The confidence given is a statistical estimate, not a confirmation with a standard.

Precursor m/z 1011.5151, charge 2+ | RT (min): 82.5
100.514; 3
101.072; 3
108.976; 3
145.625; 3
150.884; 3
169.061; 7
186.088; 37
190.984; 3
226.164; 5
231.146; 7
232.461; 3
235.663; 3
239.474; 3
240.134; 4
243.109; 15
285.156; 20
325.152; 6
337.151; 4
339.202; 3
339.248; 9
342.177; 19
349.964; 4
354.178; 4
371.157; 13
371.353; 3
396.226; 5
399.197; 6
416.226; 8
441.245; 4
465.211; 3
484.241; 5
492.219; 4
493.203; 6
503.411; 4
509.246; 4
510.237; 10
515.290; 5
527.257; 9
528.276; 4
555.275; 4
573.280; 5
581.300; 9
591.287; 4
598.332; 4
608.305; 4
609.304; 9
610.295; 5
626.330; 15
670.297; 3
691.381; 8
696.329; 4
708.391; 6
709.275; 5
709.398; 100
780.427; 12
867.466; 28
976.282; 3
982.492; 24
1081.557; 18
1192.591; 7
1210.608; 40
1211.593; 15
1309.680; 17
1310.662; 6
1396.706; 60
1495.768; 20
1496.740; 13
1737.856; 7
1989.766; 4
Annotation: 101.072 -> imm(Q) | 169.061 -> b2-NH3 | 186.088 -> b2 | 226.164 -> y2 | 243.109 -> int. GGQ | 285.156 -> b3 | 325.152 -> b4-NH3 | 339.248 -> y3 | 342.177 -> b4 | 371.157 -> int. DSAP | 399.197 -> b5 | 484.241 -> int. PGTDL | 509.246 -> b6-H2O | 510.237 -> b6-NH3 | 527.257 -> b6 | 555.275 -> int. PGTDLA | 598.332 -> a7 | 609.304 -> b7-NH3 | 626.330 -> b7 | 691.381 -> y7-H2O | 696.329 -> b8-NH3 | 709.398 -> y7 | 780.427 -> y8 | 867.466 -> y9 | 982.492 -> y10 | 1081.557 -> y11 | 1192.591 -> y12-H2O | 1210.608 -> y12 | 1309.680 -> y13 | 1396.706 -> y14 | 1495.768 -> y15
Likeliest peptide: GQVGGQVSVEVDSAPGTDLAK[+8.0142]
Chance of being right: 0.99
Competing matches: n/a
Mods: a heavy SILAC label on K21; Chemical formula: C78[13C]6H140N22[15N]2O33; Calculated monoisotopic mass: 2021.0157 Da; Error: -0.0 ppm; Explained intensity: 74%; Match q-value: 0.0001; Protein match: Keratin, type I cytoskeletal 19 (KRT19, P08727); Position in protein: 227-247; Residues whose order the peaks leave open: G1-Q2, P15-D18, A20-K21

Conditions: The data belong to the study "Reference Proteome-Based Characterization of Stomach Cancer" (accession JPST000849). Origin (species): Homo sapiens. The sample was digested using trypsin. Data were collected with HCD fragmentation on Q Exactive.